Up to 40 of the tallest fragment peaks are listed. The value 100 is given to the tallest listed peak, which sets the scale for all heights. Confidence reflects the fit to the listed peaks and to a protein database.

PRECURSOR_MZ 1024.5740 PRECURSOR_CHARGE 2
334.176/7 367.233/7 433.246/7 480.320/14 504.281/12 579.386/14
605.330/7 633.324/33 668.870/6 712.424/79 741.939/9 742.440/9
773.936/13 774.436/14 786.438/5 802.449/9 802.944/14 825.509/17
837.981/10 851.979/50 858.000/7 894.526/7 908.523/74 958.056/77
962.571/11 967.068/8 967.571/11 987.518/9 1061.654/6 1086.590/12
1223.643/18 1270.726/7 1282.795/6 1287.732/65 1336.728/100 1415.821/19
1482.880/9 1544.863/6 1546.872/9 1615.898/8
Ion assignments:
ion	m/z
y7	712.424
y8	825.509
y9	962.571
y12	1287.732
y13	1415.821
y14	1544.863
y15	1615.898
y16 2+	858.000
b3	334.176
b4	433.246
b5	504.281
b6	633.324
b9	987.518
b10	1086.590
b11	1223.643
b12	1336.728
b12 2+	668.870
b14	1546.872
b14 2+	773.936
b15 2+	802.449
b16 2+	851.979
b17 2+	908.523
b18 2+	958.056
a6	605.330
internal PIGV	367.233
internal PIGVI	480.320
internal PIGVIV	579.386
b14 2+ 13C	774.436
b15 2+ 13C	802.944
Peptide matches:
1. GYIVAEKPEVHLPIGVIVD, 0.99
Modifications: none
Chemical formula: C96H154N22O27
Precursor error: -0.9 ppm
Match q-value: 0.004
Cleavage: one end was not made by the enzyme

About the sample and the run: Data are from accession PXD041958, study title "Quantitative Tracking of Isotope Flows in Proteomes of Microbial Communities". Recorded for this sample: organism: acid mine drainage microbial community; material: biofilm; time: time point 0; setting: laboratory bioreactor, 40 °C, aerobic. Peptides were produced with trypsin as the protease. Which instrument and fragmentation? LTQ Orbitrap Velos and CID.